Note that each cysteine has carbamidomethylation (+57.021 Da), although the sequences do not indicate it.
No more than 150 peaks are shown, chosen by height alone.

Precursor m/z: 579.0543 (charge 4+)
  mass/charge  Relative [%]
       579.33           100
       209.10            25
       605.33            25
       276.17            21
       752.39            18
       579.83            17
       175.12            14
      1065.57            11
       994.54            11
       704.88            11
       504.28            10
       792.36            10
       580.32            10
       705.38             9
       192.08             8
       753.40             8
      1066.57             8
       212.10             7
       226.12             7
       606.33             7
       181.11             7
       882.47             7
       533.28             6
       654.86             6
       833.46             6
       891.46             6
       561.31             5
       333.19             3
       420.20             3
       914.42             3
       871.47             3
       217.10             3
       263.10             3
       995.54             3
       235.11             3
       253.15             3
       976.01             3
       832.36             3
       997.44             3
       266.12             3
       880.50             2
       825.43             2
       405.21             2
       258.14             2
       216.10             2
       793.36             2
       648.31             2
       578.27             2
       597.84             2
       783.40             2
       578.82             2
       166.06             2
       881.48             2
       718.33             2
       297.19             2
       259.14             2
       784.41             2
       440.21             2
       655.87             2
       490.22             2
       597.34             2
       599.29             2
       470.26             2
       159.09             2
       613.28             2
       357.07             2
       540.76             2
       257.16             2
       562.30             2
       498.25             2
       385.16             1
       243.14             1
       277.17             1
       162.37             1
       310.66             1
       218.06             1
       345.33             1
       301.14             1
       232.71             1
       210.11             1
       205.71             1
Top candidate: AHGPGLDSGITNKANKFTVETR
Posterior probability: 99%
Modified residues: none
Elemental formula: C99H161N31O33
Explained intensity: 51%
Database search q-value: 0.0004
Precursor neutral mass: 2312.188 Da
Fragment matches: y(1) 175.12, a(2) 181.11, b(2) 209.10, b(2) isotope 210.11, int. GPG 212.10, int. TN 216.10, int. NK 243.14, int. SGI 258.14, y(2)-NH3 259.14, b(3) 266.12, y(2) 276.17, y(2) isotope 277.17, y(3) 405.21, b(5) 420.20, y(12) 3+ 470.26, y(4) 504.28, b(6) 533.28, y(10) 2+ 597.34, y(10) 2+ isotope 597.84, y(5) 605.33, y(5) isotope 606.33, b(7) 648.31, y(12) 2+ 704.88, y(12) 2+ isotope 705.38, y(6) 752.39, y(6) isotope 753.40, b(9) 792.36, b(9) isotope 793.36, y(15) 2+ 833.46, y(7) 880.50, y(18) 2+ 976.01, y(8) 994.54, y(8) isotope 995.54, y(9) 1065.57, y(9) isotope 1066.57

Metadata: The sample was taken from Salmo salar. The study tested how diets with graded levels of black soldier fly larvae meal or paste, replacing part of the protein of a fishmeal and plant protein control diet, affect gut health, immune response and the skin mucus proteome of pre-smolt Atlantic salmon. Seven diets (two controls, three larvae meal levels, two larvae paste levels) were fed to triplicate tanks for seven weeks, and skin mucus from three fish per diet was analysed by label-free proteomics. Proteolysis was carried out with trypsin. Fragmentation: HCD; instrument: Q Exactive.